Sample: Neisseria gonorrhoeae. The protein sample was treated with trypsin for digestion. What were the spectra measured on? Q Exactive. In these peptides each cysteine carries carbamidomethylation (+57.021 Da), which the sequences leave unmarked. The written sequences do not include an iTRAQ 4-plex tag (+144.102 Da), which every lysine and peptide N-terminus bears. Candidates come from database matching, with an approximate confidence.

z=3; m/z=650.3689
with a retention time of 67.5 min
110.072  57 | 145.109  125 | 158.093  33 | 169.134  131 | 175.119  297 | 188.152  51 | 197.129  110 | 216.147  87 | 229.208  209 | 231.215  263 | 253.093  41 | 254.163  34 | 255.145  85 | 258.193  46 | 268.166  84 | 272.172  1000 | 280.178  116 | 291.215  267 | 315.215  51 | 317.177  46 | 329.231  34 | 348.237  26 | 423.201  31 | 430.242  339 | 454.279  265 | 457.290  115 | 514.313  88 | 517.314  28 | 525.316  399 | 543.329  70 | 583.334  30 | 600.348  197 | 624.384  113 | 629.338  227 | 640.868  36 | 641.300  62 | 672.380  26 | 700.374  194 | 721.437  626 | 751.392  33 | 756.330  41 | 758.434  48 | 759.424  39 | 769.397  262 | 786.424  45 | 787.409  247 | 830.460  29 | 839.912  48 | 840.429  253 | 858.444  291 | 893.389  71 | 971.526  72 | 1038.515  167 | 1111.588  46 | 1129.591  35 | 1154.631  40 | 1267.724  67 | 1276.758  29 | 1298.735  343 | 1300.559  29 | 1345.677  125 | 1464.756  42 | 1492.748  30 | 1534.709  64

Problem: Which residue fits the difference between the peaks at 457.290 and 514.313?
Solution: The residue mass of glycine (G) is 57.021, which matches the gap of 57.023.

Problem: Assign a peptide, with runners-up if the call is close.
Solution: IAQGN(deam)ASALTGVPVAYK (prob. 99%)

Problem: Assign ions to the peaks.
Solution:
- 291.215: y1
- 454.279: y2
- 525.316: y3
- 624.384: y4
- 721.437: y5
- 258.193: b1
- 329.231: b2
- 457.290: b3
- 514.313: b4
- 629.338: b5
- 700.374: b6
- 787.409: b7
- 858.444: b8
- 971.526: b9
- 1129.591: b11
- 769.397: b7-18
- 840.429: b8-18
- 1111.588: b11-18
- 672.380: a6
- 169.134: internal VP-28
- 197.129: internal VP
- 268.166: internal PVA
- 145.109: cleaved tag